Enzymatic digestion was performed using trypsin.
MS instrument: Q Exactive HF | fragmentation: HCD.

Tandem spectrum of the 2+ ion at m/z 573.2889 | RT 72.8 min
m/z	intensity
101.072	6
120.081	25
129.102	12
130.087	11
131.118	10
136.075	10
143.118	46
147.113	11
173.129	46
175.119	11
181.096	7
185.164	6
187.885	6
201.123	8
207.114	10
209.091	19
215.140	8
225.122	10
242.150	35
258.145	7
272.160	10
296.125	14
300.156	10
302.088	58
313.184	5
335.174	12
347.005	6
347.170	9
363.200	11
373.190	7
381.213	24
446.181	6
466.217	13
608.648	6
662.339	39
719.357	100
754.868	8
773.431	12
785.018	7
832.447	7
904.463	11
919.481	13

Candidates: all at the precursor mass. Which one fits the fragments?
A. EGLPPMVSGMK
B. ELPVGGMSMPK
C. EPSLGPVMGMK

C

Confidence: confident, 99%
Assigned peaks:
| m/z | ion |
|---|---|
| 719.36 | y7 |
| 662.34 | y6 |
| 209.09 | b2-H2O |
| 296.13 | b3-H2O |
| 919.48 | y9 |
| 466.22 | y4 |
| 129.10 | y1-H2O |
| 335.17 | y3 |
| 147.11 | y1 |
| 130.09 | y1-NH3 |
| 832.45 | y8 |
| 258.15 | int. SLG |